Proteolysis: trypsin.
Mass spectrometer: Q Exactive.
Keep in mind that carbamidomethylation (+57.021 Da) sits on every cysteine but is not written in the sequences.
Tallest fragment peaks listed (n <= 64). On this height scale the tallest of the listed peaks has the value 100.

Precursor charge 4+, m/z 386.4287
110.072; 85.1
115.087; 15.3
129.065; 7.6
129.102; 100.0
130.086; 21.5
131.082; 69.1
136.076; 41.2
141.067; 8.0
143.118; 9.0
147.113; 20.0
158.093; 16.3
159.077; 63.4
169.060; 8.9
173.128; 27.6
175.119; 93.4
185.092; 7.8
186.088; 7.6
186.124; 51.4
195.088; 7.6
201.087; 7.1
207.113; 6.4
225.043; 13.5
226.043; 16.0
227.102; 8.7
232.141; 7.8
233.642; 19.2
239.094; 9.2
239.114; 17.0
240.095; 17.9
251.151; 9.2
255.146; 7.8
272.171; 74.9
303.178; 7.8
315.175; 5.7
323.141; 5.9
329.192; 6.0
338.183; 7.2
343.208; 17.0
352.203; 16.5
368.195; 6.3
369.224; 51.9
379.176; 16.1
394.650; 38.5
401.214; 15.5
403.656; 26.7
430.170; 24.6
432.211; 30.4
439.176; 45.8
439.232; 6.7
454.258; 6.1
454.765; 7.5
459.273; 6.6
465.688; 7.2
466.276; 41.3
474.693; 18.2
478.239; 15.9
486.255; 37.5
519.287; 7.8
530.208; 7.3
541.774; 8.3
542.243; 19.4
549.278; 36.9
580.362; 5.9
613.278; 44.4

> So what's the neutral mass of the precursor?
It comes to 1541.686 Da, via (m/z − 1.00728) × 4.

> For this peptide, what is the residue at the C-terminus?
Arginine (R).

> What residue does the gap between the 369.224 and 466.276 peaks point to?
The residue mass of proline (P) is 97.053, which matches the gap of 97.052.

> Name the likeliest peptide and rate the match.
EDHATHDAAEPPPR - 99%

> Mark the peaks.
110.072	imm H
158.093	y1-NH3
175.119	y1
233.642	y4++
255.146	y2-NH3
272.171	y2
369.224	y3
394.650	b7-H2O++
403.656	b7++
430.170	b8-H2O++
439.176	b8++
465.688	b9-H2O++
466.276	y4
474.693	b9++
530.208	b10-H2O++

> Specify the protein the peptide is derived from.
Conserved domain protein (MXAN_2993, Q1D821), residues 762 to 775.

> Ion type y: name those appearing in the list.
y1, y2, y3 and y4.